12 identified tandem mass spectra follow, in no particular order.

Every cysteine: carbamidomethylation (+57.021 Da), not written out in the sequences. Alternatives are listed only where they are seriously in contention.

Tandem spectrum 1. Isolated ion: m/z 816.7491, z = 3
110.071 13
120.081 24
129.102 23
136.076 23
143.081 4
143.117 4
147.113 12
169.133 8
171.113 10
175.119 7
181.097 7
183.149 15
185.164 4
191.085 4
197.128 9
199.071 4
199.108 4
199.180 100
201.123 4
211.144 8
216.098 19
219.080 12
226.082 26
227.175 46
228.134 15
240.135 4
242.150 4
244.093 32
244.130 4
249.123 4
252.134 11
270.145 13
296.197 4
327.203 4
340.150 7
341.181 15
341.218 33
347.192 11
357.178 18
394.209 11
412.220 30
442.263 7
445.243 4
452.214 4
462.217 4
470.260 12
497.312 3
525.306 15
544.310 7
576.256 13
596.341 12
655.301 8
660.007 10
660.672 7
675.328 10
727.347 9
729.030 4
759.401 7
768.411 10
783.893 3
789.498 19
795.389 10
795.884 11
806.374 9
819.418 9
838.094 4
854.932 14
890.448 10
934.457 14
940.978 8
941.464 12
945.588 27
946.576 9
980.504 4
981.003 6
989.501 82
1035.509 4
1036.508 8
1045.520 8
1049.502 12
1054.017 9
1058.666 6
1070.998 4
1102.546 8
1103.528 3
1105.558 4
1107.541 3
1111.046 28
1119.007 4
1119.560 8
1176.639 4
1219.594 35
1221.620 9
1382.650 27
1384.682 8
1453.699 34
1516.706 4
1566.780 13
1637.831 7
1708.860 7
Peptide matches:
1. IINEPTAAAIAYGLDKKGCAGGEK picked at isotope +1 [very likely]
Annotated peaks:
- 129.102: y1-18
- 136.076: immonium Y
- 143.081: internal AA
- 143.117: internal GL-28
- 147.113: y1
- 171.113: internal GL
- 181.097: internal PT-18
- 199.108: internal PT
- 199.180: a2
- 216.098: internal NE-28
- 226.082: internal NE-18
- 227.175: b2
- 228.134: internal IN
- 244.093: internal NE
- 244.130: internal DK
- 252.134: internal PTA-18
- 270.145: internal PTA
- 327.203: internal AAAI
- 341.181: internal PTAA
- 341.218: b3
- 357.178: internal INE
- 412.220: internal PTAAA
- 442.263: a4
- 470.260: b4
- 727.347: y14^2
- 783.893: y15^2
- 806.374: y8
- 819.418: y16^2
- 854.932: y17^2
- 890.448: y18^2
- 934.457: y9
- 940.978: y19^2
- 980.504: y20-18^2
- 981.003: y20-17^2
- 989.501: y20^2
- 1045.520: y21-17^2
- 1049.502: y10
- 1054.017: y21^2
- 1102.546: y22-17^2
- 1111.046: y22^2
- 1219.594: y12
- 1382.650: y13
- 1453.699: y14
- 1566.780: y15
- 1637.831: y16
- 1708.860: y17

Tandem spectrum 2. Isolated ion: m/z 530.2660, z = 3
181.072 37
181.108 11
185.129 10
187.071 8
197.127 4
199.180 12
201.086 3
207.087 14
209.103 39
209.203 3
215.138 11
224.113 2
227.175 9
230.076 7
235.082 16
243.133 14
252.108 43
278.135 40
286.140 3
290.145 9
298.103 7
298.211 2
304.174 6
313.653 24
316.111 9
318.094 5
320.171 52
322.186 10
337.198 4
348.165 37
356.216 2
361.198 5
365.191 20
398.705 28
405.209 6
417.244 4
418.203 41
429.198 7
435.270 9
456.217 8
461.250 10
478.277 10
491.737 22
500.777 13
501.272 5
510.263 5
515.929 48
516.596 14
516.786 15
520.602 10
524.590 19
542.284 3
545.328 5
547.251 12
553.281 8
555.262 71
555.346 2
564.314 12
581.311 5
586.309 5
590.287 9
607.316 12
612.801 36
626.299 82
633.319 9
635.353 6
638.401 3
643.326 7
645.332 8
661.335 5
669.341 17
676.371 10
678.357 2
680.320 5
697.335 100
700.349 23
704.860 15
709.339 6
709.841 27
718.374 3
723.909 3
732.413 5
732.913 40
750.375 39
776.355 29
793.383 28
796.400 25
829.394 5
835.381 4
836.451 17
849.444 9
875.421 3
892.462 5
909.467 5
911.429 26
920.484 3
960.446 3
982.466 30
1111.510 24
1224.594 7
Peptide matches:
1. (+43.01)-HALLEADVAAHQDR [near certain]
Annotated peaks:
- 181.072: b1
- 181.108: internal AH-28
- 185.129: internal AL
- 187.071: internal AD
- 199.180: internal LL-28
- 201.086: internal EA
- 209.103: internal AH
- 215.138: internal LE-28
- 224.113: a2
- 227.175: internal LL
- 243.133: internal LE
- 252.108: b2
- 278.135: y4^2
- 286.140: internal ADV
- 290.145: y2
- 298.103: internal EAD-18
- 298.211: internal ALL
- 313.653: y5^2
- 316.111: internal EAD
- 337.198: a3
- 356.216: internal LLE
- 365.191: b3
- 398.705: y7^2
- 418.203: y3
- 429.198: internal LEAD
- 456.217: y8^2
- 478.277: b4
- 491.737: y9^2
- 524.590: precursor-17^3
- 547.251: y10-18^2
- 555.262: y4
- 607.316: b5
- 612.801: y11^2
- 626.299: y5
- 669.341: y12^2
- 678.357: b6
- 697.335: y6
- 704.860: y13^2
- 793.383: b7
- 796.400: y7
- 911.429: y8
- 982.466: y9
- 1111.510: y10
- 1224.594: y11

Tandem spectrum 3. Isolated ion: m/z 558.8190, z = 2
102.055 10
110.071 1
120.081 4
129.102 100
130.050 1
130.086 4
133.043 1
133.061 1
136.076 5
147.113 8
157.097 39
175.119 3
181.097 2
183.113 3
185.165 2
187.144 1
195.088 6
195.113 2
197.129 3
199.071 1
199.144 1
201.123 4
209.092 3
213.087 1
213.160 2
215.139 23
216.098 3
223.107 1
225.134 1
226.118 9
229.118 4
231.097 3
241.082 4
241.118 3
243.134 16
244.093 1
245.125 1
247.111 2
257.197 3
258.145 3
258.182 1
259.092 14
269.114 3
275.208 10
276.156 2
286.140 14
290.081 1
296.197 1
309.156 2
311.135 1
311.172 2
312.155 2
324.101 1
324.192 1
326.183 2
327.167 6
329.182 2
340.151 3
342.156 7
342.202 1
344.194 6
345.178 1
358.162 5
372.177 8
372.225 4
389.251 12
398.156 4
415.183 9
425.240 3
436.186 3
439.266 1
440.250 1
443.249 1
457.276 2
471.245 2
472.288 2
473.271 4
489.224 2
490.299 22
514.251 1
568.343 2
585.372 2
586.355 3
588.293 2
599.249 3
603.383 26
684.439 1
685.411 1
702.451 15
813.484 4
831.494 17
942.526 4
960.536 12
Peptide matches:
1. (+43.01)-LEEVLTNKK [near certain]
Annotated peaks:
- 102.055: immonium E
- 129.102: a1
- 130.086: y1-17
- 147.113: y1
- 157.097: b1
- 185.165: internal VL-28
- 187.144: internal LT-28
- 197.129: internal LT-18
- 201.123: internal EV-28
- 213.160: internal VL
- 215.139: internal LT
- 216.098: internal TN
- 229.118: internal EV
- 231.097: internal EE-28
- 241.082: internal EE-18
- 257.197: y2-18
- 258.145: a2
- 258.182: y2-17
- 259.092: internal EE
- 275.208: y2
- 286.140: b2
- 311.172: internal LTN-18
- 324.192: internal EVL-18
- 326.183: internal TNK-18
- 329.182: internal LTN
- 340.151: internal EEV-18
- 342.202: internal EVL
- 344.194: internal TNK
- 358.162: internal EEV
- 372.225: y3-17
- 389.251: y3
- 415.183: b3
- 443.249: internal EVLT
- 457.276: internal LTNK
- 471.245: internal EEVL
- 472.288: y4-18
- 473.271: y4-17
- 490.299: y4
- 514.251: b4
- 585.372: y5-18
- 586.355: y5-17
- 603.383: y5
- 684.439: y6-18
- 702.451: y6
- 813.484: y7-18
- 831.494: y7
- 942.526: y8-18
- 960.536: y8
Likely co-fragmented peptide: GHFFVEDQIYCEK, 3+, precursor 557.92. Ions: b2 195.088, y2 276.156, b3 342.156, y3 436.186, b4 489.224, b5 588.293, y4 599.249

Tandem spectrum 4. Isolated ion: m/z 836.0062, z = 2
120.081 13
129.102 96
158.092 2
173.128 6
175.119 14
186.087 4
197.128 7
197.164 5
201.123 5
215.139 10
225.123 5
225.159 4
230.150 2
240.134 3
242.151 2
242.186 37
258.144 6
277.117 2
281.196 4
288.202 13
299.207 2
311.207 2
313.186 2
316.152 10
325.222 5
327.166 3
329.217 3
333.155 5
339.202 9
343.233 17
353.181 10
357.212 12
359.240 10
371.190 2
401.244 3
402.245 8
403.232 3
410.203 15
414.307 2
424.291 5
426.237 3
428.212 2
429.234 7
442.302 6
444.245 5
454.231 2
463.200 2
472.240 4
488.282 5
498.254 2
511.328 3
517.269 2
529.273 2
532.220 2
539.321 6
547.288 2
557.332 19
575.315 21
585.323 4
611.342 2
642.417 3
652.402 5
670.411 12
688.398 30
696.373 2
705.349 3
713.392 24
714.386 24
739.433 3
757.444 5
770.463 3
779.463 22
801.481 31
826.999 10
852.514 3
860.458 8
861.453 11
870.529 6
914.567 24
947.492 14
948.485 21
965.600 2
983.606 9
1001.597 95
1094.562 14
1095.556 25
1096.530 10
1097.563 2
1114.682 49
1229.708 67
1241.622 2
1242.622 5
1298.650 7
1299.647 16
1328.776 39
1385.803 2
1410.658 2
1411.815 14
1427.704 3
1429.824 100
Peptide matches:
1. IKTVDISLILSEAIR [near certain]
Annotated peaks:
- 158.092: y1-17
- 173.128: internal TV-28
- 175.119: y1
- 201.123: internal TV
- 225.159: b2-17
- 230.150: internal KT
- 242.186: b2
- 288.202: y2
- 311.207: internal KTV-18
- 316.152: internal TVD
- 325.222: b3-18
- 329.217: internal KTV
- 343.233: b3
- 359.240: y3
- 401.244: y7^2
- 414.307: a4
- 424.291: b4-18
- 429.234: internal TVDI
- 442.302: b4
- 444.245: internal KTVD
- 488.282: y4
- 539.321: b5-18
- 557.332: b5
- 575.315: y5
- 642.417: a6
- 652.402: b6-18
- 670.411: b6
- 688.398: y6
- 739.433: b7-18
- 757.444: b7
- 770.463: y14-18^2
- 779.463: y14^2
- 801.481: y7
- 826.999: precursor-18^2
- 852.514: b8-18
- 870.529: b8
- 914.567: y8
- 965.600: b9-18
- 983.606: b9
- 1001.597: y9
- 1114.682: y10
- 1229.708: y11
- 1328.776: y12
- 1411.815: y13-18
- 1429.824: y13

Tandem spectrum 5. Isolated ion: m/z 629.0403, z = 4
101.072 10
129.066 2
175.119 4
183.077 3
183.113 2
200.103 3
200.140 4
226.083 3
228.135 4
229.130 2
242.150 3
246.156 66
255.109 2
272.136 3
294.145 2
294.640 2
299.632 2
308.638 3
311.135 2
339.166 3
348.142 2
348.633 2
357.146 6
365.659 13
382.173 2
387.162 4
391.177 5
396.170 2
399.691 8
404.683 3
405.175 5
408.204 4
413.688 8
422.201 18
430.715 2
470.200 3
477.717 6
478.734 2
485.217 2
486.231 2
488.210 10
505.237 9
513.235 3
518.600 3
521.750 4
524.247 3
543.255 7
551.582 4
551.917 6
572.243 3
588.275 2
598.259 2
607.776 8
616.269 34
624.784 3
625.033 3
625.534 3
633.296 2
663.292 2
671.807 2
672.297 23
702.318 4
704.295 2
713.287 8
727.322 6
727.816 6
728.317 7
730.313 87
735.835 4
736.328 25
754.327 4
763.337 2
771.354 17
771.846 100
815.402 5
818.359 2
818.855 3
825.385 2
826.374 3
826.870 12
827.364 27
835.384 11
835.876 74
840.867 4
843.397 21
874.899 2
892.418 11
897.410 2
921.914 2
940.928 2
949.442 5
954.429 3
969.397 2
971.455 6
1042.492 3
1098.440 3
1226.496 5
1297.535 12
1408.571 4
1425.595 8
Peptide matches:
1. DRDTQNLQAQEEEREFYN(+0.98)AR [near certain]
Annotated peaks:
- 101.072: immonium Q
- 175.119: y1
- 200.103: internal QA
- 200.140: internal NL-28
- 228.135: internal NL
- 229.130: y2-17
- 242.150: internal LQ
- 246.156: y2
- 255.109: b2-17
- 272.136: b2
- 299.632: b5-18^2
- 308.638: b5^2
- 357.146: b6-17^2
- 365.659: b6^2
- 387.162: b3
- 413.688: b7-17^2
- 422.201: b7^2
- 470.200: b4-18
- 477.717: b8-17^2
- 478.734: y7^2
- 486.231: b8^2
- 488.210: b4
- 513.235: b9-17^2
- 521.750: b9^2
- 524.247: y4
- 543.255: y8^2
- 588.275: a5
- 598.259: b5-18
- 607.776: y9^2
- 616.269: b5
- 624.784: precursor-17^4
- 625.033: precursor-17^4 iso1
- 633.296: y15^3
- 663.292: y10-18^2
- 672.297: y10^2
- 702.318: a6
- 713.287: b6-17
- 727.322: y11-18^2
- 727.816: y11-17^2
- 728.317: y11-17^2 iso1
- 730.313: b6
- 736.328: y11^2
- 763.337: y12-17^2
- 771.846: y12^2
- 815.402: a7
- 825.385: b7-18
- 826.374: b7-17
- 826.870: y13-18^2
- 827.364: y13-17^2
- 835.876: y13^2
- 843.397: b7
- 892.418: y14^2
- 921.914: b15^2
- 940.928: y15-17^2
- 949.442: y15^2
- 954.429: b8-17
- 971.455: b8
- 1042.492: b9

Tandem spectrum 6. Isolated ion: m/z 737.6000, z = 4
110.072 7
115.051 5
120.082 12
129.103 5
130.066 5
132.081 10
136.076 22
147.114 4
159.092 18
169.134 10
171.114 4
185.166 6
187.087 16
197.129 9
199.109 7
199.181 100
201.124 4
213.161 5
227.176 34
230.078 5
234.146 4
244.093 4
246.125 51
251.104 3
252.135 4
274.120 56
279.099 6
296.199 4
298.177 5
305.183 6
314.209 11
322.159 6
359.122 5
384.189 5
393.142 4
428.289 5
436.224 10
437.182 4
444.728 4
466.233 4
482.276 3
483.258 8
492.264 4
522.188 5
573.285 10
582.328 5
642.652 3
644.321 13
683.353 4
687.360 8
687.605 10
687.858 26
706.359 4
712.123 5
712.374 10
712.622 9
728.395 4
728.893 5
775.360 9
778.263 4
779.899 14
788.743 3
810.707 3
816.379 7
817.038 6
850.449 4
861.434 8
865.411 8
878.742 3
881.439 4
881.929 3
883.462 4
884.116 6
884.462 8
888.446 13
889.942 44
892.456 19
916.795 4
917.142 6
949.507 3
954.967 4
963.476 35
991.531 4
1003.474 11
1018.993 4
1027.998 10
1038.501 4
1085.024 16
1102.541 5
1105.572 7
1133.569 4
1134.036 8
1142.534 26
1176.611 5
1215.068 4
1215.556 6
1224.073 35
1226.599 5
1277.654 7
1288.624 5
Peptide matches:
1. LISWYDNEFGYSNRVVDLMAHMASK picked at isotope +1 [very likely]
Annotated peaks:
- 110.072: immonium H
- 120.082: immonium F
- 129.103: y1-18
- 136.076: immonium Y
- 147.114: y1
- 159.092: immonium W
- 199.181: a2
- 201.124: internal IS
- 227.176: b2
- 230.078: internal DN
- 234.146: y2
- 244.093: internal NE
- 246.125: internal SW-28
- 251.104: internal YS
- 274.120: internal SW
- 279.099: internal YD
- 296.199: b3-18
- 305.183: y3
- 314.209: b3
- 359.122: internal DNE
- 393.142: internal YDN
- 436.224: y4
- 437.182: internal SWY
- 444.728: y8^2
- 482.276: b4-18
- 522.188: internal YDNE
- 573.285: y5
- 642.652: y17^3
- 644.321: y6
- 775.360: y7
- 779.899: y14^2
- 816.379: y21^3
- 861.434: y15^2
- 888.446: y8
- 889.942: y16^2
- 954.967: y17-17^2
- 963.476: y17^2
- 1003.474: y9
- 1018.993: y18-18^2
- 1027.998: y18^2
- 1085.024: y19^2
- 1102.541: y10
- 1142.534: y20^2
- 1215.068: y21-18^2
- 1215.556: y21-17^2
- 1224.073: y21^2

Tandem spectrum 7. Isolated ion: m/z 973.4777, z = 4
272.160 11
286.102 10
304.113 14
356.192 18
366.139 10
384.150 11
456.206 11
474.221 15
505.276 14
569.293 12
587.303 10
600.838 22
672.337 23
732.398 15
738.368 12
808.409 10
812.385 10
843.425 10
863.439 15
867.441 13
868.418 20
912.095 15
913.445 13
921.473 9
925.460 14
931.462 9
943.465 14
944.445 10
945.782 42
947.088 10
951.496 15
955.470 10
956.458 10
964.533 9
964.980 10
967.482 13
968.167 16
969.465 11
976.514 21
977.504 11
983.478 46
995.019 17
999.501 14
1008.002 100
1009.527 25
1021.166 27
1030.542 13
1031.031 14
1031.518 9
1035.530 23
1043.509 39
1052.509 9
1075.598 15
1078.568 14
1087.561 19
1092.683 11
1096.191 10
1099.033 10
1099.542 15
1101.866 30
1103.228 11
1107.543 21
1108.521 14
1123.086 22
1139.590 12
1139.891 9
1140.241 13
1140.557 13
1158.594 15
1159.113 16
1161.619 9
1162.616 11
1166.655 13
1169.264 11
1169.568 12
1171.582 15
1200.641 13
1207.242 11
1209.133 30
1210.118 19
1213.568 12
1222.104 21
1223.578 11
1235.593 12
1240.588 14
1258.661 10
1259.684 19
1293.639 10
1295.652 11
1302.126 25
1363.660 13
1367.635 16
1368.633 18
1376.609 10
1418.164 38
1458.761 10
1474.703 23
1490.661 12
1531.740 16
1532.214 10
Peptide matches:
1. AVTDSINQLITMCTQQAPGQKECDNALRELETVR picked at isotope +1 [very likely]
Annotated peaks:
- 272.160: b3
- 286.102: internal TDS-18
- 304.113: internal TDS
- 356.192: internal INQ
- 456.206: b5-18
- 474.221: b5
- 569.293: b6-18
- 587.303: b6
- 600.838: y10^2
- 672.337: y17^3
- 738.368: y12^2
- 812.385: b8-17
- 868.418: y22^3
- 912.095: y23^3
- 925.460: b9-17
- 945.782: y24^3
- 955.470: y33^4
- 983.478: y25^3
- 999.501: y17-17^2
- 1008.002: y17^2
- 1021.166: y26^3
- 1043.509: y18^2
- 1099.033: y19-17^2
- 1099.542: y19-17^2 iso1
- 1101.866: y28^3
- 1107.543: y19^2
- 1139.590: b11-17
- 1171.582: y20^2
- 1222.104: y21^2
- 1240.588: y32^3
- 1302.126: y22^2
- 1367.635: y23^2
- 1418.164: y24^2
- 1474.703: y25^2

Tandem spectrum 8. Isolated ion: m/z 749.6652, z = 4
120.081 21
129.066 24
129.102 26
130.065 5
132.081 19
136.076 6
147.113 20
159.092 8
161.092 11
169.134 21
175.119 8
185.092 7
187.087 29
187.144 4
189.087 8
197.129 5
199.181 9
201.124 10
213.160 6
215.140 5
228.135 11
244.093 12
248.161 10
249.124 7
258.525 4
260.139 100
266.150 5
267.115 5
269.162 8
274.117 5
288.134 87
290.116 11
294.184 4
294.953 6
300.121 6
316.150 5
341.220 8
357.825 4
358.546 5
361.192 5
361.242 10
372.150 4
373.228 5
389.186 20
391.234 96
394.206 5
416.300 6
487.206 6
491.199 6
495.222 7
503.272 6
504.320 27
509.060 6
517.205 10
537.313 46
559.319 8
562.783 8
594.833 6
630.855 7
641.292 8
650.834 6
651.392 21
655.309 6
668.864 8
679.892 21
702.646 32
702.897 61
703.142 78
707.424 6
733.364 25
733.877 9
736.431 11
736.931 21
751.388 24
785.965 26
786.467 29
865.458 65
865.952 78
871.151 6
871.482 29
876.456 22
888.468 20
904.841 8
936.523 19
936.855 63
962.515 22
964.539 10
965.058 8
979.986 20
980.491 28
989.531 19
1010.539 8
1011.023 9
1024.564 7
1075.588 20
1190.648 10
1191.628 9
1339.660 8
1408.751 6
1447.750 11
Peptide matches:
1. TSPVDEKALQDQLVLVAAKLDTEDKLR [very likely]
Annotated peaks:
- 161.092: a2
- 175.119: y1
- 189.087: b2
- 416.300: y3
- 559.319: y9^2
- 594.833: y10^2
- 679.892: y12^2
- 702.646: y25^4
- 702.897: y25^4 iso1
- 703.142: y25^4 iso2
- 736.431: y13^2
- 785.965: y14^2
- 786.467: y14^2 iso1
- 871.151: y23^3
- 876.456: y7
- 936.523: y25^3
- 989.531: y8

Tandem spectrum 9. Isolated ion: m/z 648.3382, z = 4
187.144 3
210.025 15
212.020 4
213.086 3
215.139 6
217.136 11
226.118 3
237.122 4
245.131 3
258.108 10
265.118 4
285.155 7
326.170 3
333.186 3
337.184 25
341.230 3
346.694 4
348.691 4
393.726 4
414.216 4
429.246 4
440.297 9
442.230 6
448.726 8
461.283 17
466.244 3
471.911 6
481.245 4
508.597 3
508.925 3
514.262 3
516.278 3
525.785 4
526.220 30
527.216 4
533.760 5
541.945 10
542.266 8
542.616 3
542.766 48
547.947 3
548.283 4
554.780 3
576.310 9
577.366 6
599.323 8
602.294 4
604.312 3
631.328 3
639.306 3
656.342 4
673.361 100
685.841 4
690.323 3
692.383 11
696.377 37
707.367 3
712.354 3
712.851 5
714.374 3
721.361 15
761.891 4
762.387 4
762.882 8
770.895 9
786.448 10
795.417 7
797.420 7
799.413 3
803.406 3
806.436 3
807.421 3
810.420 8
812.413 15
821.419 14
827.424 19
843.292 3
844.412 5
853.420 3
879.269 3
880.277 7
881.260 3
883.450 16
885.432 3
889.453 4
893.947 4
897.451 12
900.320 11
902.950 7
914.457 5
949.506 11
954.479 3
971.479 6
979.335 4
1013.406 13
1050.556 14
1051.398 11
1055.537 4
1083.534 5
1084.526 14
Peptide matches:
1. RAIVHDNKDGTYAVTYIPDKTGR [near certain]
Annotated peaks:
- 213.086: internal PD
- 237.122: internal TY-28
- 265.118: internal TY
- 326.170: internal IPD
- 333.186: y3
- 337.184: y6^2
- 341.230: b3
- 346.694: b6^2
- 393.726: y7^2
- 440.297: b4
- 442.230: internal PDKT
- 461.283: y4
- 481.245: b13^3
- 514.262: b14^3
- 516.278: b9-18^2
- 525.785: y9^2
- 547.947: b15^3
- 548.283: b15^3 iso1
- 576.310: y5
- 604.312: b11^2
- 656.342: y6-17
- 673.361: y6
- 685.841: b12^2
- 692.383: b6
- 712.354: b13-18^2
- 712.851: b13-17^2
- 721.361: b13^2
- 761.891: b14-18^2
- 762.387: b14-17^2
- 762.882: y14-17^2
- 770.895: b14^2
- 786.448: y7
- 812.413: b15-18^2
- 821.419: b15^2
- 893.947: b16-18^2
- 902.950: b16^2
- 949.506: y8
- 1050.556: y9

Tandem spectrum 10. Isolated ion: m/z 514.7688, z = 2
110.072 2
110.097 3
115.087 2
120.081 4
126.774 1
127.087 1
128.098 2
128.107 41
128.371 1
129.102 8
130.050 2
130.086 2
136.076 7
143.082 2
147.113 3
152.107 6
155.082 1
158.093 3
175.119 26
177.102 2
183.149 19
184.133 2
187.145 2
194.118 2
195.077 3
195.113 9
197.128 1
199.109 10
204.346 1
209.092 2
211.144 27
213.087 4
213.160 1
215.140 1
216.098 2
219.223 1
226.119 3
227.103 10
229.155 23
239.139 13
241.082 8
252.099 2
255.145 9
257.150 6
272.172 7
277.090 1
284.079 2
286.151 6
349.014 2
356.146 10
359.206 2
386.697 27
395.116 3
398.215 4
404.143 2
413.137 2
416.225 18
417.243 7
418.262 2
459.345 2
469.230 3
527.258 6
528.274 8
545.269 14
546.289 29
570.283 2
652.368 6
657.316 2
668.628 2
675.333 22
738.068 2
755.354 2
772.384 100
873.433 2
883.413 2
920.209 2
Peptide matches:
1. (+42.01)-LTPEEIER [near certain]
Annotated peaks:
- 128.107: a1
- 158.093: y1-17
- 175.119: y1
- 199.109: internal TP
- 209.092: internal PE-18
- 227.103: internal PE
- 229.155: a2
- 239.139: b2-18
- 257.150: b2
- 286.151: y2-18
- 356.146: internal PEE
- 386.697: y6^2
- 417.243: y3
- 469.230: internal PEEI
- 528.274: y4-18
- 546.289: y4
- 657.316: y5-18
- 675.333: y5
- 755.354: y6-17
- 772.384: y6
- 873.433: y7

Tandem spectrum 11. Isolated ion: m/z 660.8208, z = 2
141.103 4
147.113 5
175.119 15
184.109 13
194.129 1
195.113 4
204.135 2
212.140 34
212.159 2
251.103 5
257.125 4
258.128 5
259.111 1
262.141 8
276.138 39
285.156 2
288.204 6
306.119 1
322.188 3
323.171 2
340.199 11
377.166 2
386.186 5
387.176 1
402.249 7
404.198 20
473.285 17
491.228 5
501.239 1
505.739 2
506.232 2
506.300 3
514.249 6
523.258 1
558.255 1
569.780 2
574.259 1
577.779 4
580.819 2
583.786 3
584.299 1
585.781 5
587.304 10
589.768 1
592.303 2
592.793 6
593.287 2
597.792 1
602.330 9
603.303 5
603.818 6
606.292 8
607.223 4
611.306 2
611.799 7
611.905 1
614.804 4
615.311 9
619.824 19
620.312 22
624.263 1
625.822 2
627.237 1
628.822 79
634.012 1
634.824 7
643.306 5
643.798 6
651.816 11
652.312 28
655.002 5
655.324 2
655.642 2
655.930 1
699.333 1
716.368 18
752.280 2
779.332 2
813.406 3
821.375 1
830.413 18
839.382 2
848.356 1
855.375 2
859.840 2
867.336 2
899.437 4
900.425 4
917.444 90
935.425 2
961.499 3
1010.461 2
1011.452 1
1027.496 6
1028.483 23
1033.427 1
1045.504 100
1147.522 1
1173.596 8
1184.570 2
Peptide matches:
1. M(+15.99)KQSNNEANLR [near certain]
Annotated peaks:
- 175.119: y1
- 212.140: b2-64
- 258.128: b2-18
- 259.111: b2-17
- 276.138: b2
- 288.204: y2
- 340.199: b3-64
- 386.186: b3-18
- 402.249: y3
- 404.198: b3
- 473.285: y4
- 491.228: b4
- 514.249: y9-18^2
- 523.258: y9^2
- 587.304: y10^2
- 602.330: y5
- 628.822: precursor-64^2
- 651.816: precursor-18^2
- 652.312: precursor-17^2
- 716.368: y6
- 830.413: y7
- 848.356: b7
- 899.437: y8-18
- 900.425: y8-17
- 917.444: y8
- 1027.496: y9-18
- 1028.483: y9-17
- 1045.504: y9
- 1173.596: y10

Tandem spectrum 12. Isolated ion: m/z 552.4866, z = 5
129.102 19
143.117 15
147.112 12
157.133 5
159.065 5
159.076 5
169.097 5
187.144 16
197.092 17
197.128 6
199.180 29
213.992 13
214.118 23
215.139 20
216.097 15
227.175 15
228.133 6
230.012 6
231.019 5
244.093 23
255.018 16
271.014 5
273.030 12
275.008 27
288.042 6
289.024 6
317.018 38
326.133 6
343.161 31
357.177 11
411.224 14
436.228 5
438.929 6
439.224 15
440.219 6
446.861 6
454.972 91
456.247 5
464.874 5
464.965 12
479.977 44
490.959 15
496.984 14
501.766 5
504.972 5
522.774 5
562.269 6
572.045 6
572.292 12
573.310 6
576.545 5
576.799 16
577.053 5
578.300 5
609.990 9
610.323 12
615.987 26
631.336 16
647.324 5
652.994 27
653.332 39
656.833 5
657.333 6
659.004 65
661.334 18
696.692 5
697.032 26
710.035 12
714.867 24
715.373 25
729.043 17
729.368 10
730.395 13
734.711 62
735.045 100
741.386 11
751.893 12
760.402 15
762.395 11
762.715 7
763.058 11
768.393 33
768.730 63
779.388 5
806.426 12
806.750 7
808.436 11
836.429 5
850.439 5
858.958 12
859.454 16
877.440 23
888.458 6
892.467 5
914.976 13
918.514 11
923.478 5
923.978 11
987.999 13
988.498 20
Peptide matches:
1. VNELTGGLEETLKEKDQNDQKLEK [near certain]
Annotated peaks:
- 129.102: y1-18
- 147.112: y1
- 197.092: b2-17
- 214.118: b2
- 216.097: internal TGG
- 228.133: internal GGL
- 326.133: b3-17
- 343.161: b3
- 357.177: internal NEL
- 456.247: b4
- 501.766: y8^2
- 615.987: y15^3
- 659.004: y16^3
- 696.692: y17^3
- 734.711: y19^3
- 735.045: y19^3 iso1
- 751.893: y12^2
- 768.393: y20^3
- 768.730: y20^3 iso1
- 808.436: y13^2
- 850.439: y14-17^2
- 858.958: y14^2
- 859.454: y14^2 iso1
- 923.478: y15^2
- 923.978: y15^2 iso1
- 987.999: y16^2
- 988.498: y16^2 iso1

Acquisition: Sample organism: Homo sapiens. Proteolytic enzyme: trypsin. The technique used to fragment the peptides was HCD.